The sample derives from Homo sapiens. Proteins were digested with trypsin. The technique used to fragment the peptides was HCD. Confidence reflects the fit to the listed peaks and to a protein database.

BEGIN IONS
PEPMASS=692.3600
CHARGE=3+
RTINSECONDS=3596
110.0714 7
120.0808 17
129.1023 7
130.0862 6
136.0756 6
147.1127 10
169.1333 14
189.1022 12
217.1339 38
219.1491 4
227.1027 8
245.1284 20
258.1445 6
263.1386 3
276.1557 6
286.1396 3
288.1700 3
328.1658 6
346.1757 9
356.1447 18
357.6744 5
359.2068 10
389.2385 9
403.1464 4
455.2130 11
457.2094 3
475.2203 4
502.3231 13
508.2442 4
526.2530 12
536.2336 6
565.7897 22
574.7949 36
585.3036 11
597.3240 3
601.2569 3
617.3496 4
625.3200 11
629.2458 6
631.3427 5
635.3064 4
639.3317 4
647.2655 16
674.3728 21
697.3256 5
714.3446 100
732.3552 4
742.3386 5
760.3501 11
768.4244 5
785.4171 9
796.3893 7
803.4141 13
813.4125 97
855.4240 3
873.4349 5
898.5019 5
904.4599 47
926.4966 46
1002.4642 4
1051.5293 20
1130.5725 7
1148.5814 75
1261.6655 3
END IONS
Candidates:
  (ac)-FVAPEEVLPFTEGDILEK | near certain
Modified residues: acetylation on the N-terminus; Molecular formula: C97H147N19O31; Monoisotopic mass: 2074.0510 Da; Error: +3.4 ppm; Cleavages seen: 11 of 17; Protein: Translation initiation factor eIF2B subunit beta (EIF2B2, P49770); Location: 288-305; Measured neutral mass: 2074.058 Da; Residues the ladder does not order: F1-V7
Fragment ions: 147.11 = y1 +K; 276.16 = y2 +E; 389.24 = y3 +L; 502.32 = y4 +I; 617.35 = y5 +D; 674.37 = y6 +G; 803.41 = y7 +E; 904.46 = y8 +T; 1051.53 = y9 +F; 1148.58 = y10 +P; 574.79 = y10++; 1261.67 = y11 +L; 631.34 = y11++; 129.10 = y1-H2O; 130.09 = y1-NH3; 258.14 = y2-H2O; 1130.57 = y10-H2O; 565.79 = y10-H2O++; 697.33 = b6-H2O; 796.39 = b7-H2O; 286.14 = GDI internal; 328.17 = PFT-H2O internal; 346.18 = PFT internal; 356.14 = PEE internal; 403.15 = TEGD internal; 455.21 = PEEV internal; 475.22 = PFTE internal; 647.27 = PFTEGD internal; 120.08 = Imm-F